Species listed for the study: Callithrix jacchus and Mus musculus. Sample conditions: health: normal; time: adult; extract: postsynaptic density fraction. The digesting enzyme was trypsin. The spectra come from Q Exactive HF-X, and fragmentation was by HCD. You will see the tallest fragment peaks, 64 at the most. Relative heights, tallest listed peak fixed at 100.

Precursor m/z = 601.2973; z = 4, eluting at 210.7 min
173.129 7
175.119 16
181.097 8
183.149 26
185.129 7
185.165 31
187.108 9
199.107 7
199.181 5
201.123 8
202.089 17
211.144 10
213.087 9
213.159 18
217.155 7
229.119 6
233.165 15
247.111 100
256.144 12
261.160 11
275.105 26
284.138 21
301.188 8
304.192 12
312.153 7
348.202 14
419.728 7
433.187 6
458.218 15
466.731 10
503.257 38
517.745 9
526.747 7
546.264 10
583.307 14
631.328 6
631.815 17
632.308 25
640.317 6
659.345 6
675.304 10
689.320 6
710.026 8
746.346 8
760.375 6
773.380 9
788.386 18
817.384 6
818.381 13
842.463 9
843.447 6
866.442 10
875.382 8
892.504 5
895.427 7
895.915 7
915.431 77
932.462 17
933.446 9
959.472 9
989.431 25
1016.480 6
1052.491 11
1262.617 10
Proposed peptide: LC[Carboxymethyl]PLKDEPWPIHPWEPGSSR [high]
PTMs: carboxymethylation on C2
Formula: C110H160N28O31S
Backbone bonds with an ion: 11 of 19
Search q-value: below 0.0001
Protein: Large ribosomal subunit protein uL3m (MRPL3, F7IC68)
Residues: 105-124
Assignments: y_1 at 175.119 | internal PL-CO at 183.149 | internal PL at 211.144 | a_2 at 247.111 | internal PW-CO at 256.144 | b_2 at 275.105 | internal PW at 284.138 | internal PIH at 348.202 | y_8²⁺ at 458.218 | y_5 at 503.257 | y_9-H2O²⁺ at 517.745 | y_9²⁺ at 526.747 | internal PLKDE at 583.307 | y_11²⁺ at 631.815 | y_6 at 632.308 | y_18³⁺ at 710.026 | internal PIHPWE at 760.375 | y_13²⁺ at 773.380 | y_7 at 818.381 | y_15²⁺ at 895.427 | y_8 at 915.431 | y_16²⁺ at 959.472 | y_9 at 1052.491 | y_11 at 1262.617